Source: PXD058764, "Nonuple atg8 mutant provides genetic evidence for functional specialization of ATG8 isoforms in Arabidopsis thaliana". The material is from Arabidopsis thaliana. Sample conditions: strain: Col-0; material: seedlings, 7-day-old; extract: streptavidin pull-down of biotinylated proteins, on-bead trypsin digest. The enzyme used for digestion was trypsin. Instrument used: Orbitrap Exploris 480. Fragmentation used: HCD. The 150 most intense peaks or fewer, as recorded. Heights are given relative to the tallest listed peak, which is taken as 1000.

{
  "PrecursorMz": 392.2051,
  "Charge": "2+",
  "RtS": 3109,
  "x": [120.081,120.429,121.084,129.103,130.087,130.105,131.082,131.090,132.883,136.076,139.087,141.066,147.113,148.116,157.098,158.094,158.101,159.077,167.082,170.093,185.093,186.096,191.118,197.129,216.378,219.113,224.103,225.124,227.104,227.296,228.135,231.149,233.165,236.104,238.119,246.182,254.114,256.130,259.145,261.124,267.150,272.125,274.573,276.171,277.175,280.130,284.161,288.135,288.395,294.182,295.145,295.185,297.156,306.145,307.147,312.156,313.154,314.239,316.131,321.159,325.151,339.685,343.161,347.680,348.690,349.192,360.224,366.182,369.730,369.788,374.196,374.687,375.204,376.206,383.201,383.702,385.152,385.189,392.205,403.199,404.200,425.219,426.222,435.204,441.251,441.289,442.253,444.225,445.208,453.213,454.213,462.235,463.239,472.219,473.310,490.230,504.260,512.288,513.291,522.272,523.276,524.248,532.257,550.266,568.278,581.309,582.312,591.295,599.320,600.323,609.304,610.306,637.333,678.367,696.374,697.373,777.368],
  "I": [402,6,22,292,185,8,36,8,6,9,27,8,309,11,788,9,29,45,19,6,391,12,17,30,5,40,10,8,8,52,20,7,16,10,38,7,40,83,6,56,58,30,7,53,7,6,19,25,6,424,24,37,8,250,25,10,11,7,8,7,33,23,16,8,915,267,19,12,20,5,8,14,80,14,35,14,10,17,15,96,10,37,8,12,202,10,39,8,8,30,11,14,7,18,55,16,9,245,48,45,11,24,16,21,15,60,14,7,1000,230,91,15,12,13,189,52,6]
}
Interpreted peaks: 147.113 y1+; 294.182 y2+; 441.251 y3+; 512.288 y4+; 599.320 y5+; 696.374 y6+; 348.690 y6++; 185.093 b2+; 272.125 b3+; 343.161 b4+; 490.230 b5+; 129.103 y1-H2O+; 130.087 y1-NH3+; 276.171 y2-H2O+; 581.309 y5-H2O+; 678.367 y6-H2O+; 339.685 y6-H2O++; 167.082 b2-H2O+; 254.114 b3-H2O+; 325.151 b4-H2O+; 472.219 b5-H2O+; 157.098 a2+; 462.235 a5+; 383.201 p-H2O++; 392.205 p++; 131.082 internal SA-CO; 141.066 internal SA-H2O; 159.077 internal SA; 191.118 internal AF-CO; 219.113 internal AF; 238.119 internal PSA-H2O; 256.130 internal PSA; 267.150 internal FF-CO; 288.135 internal SAF-H2O; 295.145 internal FF; 306.145 internal SAF; 366.182 internal AFF; 403.199 internal PSAF; 453.213 internal SAFF; 550.266 internal PSAFF; 120.081 imm F; 121.084 imm F isotope; 130.105 y1-H2O+ isotope; 131.090 y1-NH3+ isotope; 148.116 y1+ isotope; 158.101 a2+ isotope; 186.096 b2+ isotope; 277.175 y2-H2O+ isotope; 295.185 y2+ isotope; 307.147 internal SAF isotope; 349.192 y6++ isotope; 383.702 p-H2O++ isotope; 404.200 internal PSAF isotope; 442.253 y3+ isotope; 454.213 internal SAFF isotope; 463.239 a5+ isotope; 513.291 y4+ isotope; 582.312 y5-H2O+ isotope; 600.323 y5+ isotope; 697.373 y6+ isotope
Leading candidate: SPSAFFK
Match probability: 99%
Mods: none | Molecular formula: C38H54N8O10 | Calculated mass: 782.3963 Da | Precursor mass error: -0.8 ppm | Backbone bonds with an ion: 6 of 6 | Observed mass: 782.396 Da | Stretches of unproven order: none